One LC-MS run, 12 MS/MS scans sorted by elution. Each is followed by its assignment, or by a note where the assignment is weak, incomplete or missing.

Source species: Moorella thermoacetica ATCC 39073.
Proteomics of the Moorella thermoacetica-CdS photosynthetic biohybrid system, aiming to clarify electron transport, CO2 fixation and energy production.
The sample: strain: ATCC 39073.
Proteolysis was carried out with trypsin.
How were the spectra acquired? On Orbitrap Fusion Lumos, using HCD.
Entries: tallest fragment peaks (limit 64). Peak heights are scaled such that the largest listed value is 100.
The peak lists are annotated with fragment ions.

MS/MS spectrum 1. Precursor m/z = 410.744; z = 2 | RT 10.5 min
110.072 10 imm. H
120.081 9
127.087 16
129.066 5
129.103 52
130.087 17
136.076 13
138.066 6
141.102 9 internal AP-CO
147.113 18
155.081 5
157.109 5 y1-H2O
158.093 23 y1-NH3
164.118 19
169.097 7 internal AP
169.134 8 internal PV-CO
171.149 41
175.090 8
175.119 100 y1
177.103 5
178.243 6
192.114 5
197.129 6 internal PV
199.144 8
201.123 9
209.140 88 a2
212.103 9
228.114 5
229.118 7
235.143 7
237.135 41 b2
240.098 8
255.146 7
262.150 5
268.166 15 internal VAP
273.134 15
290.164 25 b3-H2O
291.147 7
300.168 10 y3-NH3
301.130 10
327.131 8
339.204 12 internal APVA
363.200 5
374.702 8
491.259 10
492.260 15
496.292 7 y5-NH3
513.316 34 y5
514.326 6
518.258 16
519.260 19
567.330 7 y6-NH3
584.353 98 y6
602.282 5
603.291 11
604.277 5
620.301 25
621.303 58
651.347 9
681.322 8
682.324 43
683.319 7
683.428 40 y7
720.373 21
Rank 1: HVAPVAAR
Confidence: firm
Residues the ladder does not order: P4-A7

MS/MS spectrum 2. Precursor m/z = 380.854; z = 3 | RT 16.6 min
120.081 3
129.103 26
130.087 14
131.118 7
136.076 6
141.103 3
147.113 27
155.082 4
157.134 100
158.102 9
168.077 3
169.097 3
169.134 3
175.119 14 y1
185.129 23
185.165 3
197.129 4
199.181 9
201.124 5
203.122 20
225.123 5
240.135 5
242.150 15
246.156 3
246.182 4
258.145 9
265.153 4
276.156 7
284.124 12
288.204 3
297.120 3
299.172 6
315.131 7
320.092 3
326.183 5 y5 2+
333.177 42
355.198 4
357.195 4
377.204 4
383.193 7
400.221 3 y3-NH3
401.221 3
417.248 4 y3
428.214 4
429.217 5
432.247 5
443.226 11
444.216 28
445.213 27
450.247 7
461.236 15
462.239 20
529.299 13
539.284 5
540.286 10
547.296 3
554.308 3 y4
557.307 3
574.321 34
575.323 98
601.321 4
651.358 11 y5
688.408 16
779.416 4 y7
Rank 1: VDM(ox)GAPHLER
Confidence: good
Residues the ladder does not order: V1-M3, G4-A5, L8-E9

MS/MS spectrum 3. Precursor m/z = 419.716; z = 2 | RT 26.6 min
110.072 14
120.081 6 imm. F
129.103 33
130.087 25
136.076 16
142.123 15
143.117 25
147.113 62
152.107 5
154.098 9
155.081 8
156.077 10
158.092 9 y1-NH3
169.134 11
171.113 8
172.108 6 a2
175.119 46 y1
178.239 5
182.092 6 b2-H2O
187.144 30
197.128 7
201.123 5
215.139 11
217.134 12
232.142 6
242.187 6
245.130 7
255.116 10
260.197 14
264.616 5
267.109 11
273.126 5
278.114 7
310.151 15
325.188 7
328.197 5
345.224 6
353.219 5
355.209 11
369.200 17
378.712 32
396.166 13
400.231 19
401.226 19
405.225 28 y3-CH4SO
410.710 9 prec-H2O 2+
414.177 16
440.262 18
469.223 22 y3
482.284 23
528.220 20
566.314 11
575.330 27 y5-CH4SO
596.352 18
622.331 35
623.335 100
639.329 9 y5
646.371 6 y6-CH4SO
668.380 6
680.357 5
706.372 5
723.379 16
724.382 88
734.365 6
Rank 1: QAGIFM(ox)R
Confidence: good
Residues the ladder does not order: Q1-A2, G3-I4, F5-M6

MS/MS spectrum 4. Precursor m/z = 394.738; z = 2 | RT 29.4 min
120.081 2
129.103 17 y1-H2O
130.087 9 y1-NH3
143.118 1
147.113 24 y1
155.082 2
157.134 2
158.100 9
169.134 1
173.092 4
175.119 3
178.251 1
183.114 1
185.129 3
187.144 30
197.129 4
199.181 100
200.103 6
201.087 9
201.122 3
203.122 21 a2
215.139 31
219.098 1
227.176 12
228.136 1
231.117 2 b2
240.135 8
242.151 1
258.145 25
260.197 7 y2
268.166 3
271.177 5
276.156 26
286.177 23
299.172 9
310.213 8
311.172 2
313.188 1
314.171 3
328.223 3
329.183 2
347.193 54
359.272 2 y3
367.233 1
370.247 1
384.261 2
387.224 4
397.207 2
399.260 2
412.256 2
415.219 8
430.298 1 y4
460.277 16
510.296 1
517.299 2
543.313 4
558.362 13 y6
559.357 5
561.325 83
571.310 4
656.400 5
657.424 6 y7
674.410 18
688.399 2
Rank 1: MVGAAVLK
Confidence: good
Protein's organism: Moorella thermoacetica
Residues the ladder does not order: G3-A4

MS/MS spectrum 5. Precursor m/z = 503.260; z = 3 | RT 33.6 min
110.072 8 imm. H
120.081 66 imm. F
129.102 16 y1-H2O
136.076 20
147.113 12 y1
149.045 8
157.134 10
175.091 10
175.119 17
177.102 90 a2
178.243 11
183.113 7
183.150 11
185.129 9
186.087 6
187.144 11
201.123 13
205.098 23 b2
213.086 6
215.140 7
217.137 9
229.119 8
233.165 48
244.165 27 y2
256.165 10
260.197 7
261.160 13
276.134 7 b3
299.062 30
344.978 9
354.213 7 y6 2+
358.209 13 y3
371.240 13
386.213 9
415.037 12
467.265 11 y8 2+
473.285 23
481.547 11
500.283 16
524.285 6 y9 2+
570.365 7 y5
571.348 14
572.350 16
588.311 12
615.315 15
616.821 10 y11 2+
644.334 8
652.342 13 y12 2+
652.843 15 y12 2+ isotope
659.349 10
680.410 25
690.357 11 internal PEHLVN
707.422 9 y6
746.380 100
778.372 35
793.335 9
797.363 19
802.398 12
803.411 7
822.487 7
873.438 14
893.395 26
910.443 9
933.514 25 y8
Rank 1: GFAANNPEHLVNPK
Confidence: firm
Residues the ladder does not order: G1-F2, A4-N5, P7-E8, L10-V11
Probable second peptide in the scan: LDYDEPVR (2+), giving 175.119 [y1], 229.119 [b2], 371.240 [y3], 500.283 [y4], 615.315 [y5], 778.372 [y6], 893.395 [y7]

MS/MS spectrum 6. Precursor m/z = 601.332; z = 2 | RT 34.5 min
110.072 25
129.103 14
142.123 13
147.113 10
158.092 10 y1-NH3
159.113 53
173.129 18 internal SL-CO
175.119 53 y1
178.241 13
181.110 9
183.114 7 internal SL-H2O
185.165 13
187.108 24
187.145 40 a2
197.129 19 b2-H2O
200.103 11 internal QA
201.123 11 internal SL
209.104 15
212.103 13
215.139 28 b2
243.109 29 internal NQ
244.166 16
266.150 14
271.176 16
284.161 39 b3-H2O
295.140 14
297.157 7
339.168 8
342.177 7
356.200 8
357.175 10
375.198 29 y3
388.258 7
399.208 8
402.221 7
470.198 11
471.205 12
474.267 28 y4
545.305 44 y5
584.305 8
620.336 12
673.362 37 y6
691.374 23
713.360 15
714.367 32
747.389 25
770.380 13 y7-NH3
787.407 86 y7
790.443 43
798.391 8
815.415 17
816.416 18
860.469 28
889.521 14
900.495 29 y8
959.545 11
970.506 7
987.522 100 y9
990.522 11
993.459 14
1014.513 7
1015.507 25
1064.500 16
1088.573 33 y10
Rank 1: ITSLNQAVAER
Confidence: firm
Protein's organism: Moorella thermoacetica
Residues the ladder does not order: A9-E10

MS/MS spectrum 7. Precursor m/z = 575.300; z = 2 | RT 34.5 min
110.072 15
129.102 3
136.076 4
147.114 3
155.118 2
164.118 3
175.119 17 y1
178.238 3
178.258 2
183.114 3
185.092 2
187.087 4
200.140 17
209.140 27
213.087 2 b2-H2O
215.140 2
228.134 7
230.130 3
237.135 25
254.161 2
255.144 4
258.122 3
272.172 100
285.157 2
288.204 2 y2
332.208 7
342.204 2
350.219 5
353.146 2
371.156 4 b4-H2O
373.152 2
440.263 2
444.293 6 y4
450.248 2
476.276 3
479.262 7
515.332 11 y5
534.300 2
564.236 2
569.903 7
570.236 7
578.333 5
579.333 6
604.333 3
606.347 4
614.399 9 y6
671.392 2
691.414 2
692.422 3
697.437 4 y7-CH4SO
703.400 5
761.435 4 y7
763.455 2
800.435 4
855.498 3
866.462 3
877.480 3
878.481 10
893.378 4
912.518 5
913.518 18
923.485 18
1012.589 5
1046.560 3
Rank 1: ETSAM(ox)VAGVLR
Confidence: good
Residues the ladder does not order: E1-A4, G8-V9
Probable second peptide in the scan: HVIEVLADPR (2+), giving 237.135 [b2], 272.172 [y2], 350.219 [b3], 479.262 [b4], 578.333 [b5], 691.414 [b6], 877.480 [b8], 912.518 [y8]

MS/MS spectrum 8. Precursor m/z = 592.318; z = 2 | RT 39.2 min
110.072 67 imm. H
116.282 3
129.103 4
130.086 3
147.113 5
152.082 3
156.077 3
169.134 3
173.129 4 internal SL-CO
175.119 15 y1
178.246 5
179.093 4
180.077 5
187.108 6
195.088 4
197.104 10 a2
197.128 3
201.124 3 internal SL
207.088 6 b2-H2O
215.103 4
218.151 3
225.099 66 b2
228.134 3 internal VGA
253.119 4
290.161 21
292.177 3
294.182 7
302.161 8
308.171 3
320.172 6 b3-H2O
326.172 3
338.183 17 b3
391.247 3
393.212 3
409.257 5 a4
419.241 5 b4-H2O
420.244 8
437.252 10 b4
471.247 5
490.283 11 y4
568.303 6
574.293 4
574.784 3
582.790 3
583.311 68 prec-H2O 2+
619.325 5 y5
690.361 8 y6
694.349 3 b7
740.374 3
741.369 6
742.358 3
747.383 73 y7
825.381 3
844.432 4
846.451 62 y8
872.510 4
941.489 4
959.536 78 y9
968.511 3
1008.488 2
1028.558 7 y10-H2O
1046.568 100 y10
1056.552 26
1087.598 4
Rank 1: HSLVGAEMLAR
Confidence: firm
Residues the ladder does not order: M8-A10

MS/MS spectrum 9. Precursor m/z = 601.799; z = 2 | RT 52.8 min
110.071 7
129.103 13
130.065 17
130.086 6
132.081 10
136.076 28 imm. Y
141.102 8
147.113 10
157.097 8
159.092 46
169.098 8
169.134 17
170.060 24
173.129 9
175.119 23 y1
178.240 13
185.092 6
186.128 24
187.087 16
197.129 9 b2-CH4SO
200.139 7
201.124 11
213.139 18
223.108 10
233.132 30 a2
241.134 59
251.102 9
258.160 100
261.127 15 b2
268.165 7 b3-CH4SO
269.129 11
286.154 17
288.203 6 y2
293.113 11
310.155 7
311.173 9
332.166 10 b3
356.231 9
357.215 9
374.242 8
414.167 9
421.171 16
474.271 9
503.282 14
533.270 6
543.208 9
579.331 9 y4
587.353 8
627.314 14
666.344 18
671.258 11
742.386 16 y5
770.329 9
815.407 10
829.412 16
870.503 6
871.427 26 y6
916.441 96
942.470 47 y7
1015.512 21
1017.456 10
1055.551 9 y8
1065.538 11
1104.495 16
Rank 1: M(ox)LAEYYQLR
Confidence: firm
Residues the ladder does not order: Y6-Q7

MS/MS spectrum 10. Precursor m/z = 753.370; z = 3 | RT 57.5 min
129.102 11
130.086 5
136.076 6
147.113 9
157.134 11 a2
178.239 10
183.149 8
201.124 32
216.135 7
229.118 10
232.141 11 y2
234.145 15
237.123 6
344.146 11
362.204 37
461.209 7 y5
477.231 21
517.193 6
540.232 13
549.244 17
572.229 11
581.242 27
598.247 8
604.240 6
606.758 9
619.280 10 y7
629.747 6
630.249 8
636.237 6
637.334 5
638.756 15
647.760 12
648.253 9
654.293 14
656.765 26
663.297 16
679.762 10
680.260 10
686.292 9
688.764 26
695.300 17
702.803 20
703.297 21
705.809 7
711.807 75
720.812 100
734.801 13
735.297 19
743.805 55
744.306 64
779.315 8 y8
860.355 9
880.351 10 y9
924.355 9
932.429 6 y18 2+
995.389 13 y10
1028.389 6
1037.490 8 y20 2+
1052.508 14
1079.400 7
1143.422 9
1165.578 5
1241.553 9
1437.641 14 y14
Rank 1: AIPLTTSHPVFVDTC(cam)GTGGDGR
Confidence: good
Residues the ladder does not order: A1-I2, P3-L4, T5-H8, P9-V12, G16-T17, G18-D20, G21-R22

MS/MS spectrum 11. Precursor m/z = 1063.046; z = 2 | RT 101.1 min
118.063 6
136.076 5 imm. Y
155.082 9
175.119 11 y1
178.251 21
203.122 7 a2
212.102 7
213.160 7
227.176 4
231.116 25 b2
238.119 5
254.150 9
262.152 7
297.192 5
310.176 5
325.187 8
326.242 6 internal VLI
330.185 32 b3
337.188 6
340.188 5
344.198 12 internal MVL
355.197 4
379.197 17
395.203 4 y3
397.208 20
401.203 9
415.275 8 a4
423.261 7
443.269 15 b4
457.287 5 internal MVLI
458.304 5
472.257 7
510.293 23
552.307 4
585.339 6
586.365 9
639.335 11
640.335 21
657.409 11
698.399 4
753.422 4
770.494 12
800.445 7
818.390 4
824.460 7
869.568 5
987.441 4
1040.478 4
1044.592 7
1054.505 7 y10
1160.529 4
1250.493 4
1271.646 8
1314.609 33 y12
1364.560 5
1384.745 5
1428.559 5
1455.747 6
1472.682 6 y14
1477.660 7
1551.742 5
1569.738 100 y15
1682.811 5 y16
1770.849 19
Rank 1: VMVLIPSAPYGTAAMVEGYR
Confidence: good
Protein's organism: Moorella thermoacetica
Residues the ladder does not order: V1-M2, S7-A8, P9-Y10, G11-E17, G18-Y19

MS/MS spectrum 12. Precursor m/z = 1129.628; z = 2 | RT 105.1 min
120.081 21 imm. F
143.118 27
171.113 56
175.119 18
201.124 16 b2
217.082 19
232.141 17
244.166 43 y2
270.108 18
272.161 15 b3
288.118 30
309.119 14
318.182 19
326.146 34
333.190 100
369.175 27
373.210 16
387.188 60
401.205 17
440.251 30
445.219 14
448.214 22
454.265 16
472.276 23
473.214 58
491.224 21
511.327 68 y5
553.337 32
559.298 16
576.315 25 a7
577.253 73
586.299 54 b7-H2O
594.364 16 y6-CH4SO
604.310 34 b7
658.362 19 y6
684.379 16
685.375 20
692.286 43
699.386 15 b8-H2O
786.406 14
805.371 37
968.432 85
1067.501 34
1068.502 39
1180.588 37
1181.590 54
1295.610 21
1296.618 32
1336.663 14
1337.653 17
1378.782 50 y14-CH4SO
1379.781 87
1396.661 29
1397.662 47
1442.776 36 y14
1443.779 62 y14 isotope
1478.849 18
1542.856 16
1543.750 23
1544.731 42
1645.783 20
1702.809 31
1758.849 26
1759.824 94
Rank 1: LSAGAGFIVPITGAIMTM(ox)PGLPK
Confidence: fair
Runners-up: LSAGAGFIVPITGAIM(ox)TMPGLPK - speculative
Probable second peptide in the scan: VATDIGGTFTDLVYLDEDTGR (2+), giving 171.113 [b2], 175.119 [y1], 232.141 [y2], 333.190 [y3], 387.188 [b4], 448.214 [y4], 692.286 [y6], 805.371 [y7], 968.432 [y8], 1067.501 [y9], 1180.588 [y10], 1295.610 [y11], 1396.661 [y12]